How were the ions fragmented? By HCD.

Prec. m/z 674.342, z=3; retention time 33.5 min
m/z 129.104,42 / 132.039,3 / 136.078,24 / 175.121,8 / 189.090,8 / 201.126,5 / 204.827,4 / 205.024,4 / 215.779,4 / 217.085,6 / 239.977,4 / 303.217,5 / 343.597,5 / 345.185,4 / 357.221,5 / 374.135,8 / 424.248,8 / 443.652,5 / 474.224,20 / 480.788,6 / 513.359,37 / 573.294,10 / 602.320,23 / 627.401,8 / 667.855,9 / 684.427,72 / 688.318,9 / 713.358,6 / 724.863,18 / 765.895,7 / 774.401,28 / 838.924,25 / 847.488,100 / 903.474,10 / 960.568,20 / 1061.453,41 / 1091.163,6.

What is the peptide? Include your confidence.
{"SEKEVDSGNDIYGNPIKR": "99%"}

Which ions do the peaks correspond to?
136.08 Imm-Y | 175.12 y1 | 189.09 a2 | 217.09 b2 | 303.22 y2 | 345.19 b3 | 374.14 internal DSGN | 424.25 y7 2+ | 474.22 b4 | 480.79 y8 2+ | 513.36 y4 | 573.29 b5 | 602.32 y16 3+ | 627.40 y5 | 684.43 y6 | 688.32 b6 | 724.86 y13 2+ | 765.90 y14-NH3 2+ | 774.40 y14 2+ | 838.92 y15 2+ | 847.49 y7 | 960.57 y8 | 1061.45 b10